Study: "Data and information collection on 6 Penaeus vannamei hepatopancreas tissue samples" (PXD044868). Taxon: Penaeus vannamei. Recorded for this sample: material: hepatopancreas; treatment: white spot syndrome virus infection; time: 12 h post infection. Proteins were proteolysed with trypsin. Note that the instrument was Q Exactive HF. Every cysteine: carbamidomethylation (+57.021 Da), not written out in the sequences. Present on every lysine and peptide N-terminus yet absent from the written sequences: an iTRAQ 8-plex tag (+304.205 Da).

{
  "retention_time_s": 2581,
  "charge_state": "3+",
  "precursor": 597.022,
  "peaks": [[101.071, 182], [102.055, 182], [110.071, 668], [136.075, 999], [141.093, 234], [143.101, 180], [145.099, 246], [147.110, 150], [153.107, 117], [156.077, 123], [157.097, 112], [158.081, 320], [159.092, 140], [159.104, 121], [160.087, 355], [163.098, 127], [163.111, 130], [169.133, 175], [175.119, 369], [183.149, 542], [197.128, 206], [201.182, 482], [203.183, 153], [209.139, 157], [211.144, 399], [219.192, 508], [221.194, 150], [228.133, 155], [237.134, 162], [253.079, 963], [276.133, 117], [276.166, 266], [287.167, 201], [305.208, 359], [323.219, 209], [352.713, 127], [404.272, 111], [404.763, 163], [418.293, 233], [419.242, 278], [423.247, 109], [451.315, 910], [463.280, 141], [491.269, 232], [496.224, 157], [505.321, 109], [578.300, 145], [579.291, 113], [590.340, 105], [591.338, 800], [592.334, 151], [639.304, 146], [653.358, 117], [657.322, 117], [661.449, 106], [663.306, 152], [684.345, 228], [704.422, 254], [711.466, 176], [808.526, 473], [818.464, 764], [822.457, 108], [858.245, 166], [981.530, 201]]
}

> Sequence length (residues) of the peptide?
Its length is 10 residues.

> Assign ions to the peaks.
451.315 -> y1 +K | 711.466 -> y3 +LF | 808.526 -> y4 +P | 404.763 -> y4 2+ | 463.280 -> b2 +GT | 591.338 -> b3 +Q | 704.422 -> b4 +I | 818.464 -> b5 +N | 981.530 -> b6 +Y | 101.071 -> Q immonium | 136.075 -> Y immonium

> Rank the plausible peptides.
1) GTQINYPLFK: 0.99

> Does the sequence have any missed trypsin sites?
Zero.

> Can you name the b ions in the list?
b2, b3, b4, b5 and b6.

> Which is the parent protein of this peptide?
SET and MYND domain-containing protein 4 (C7M84_025109, A0A3R7PZ73), residues 475 to 484.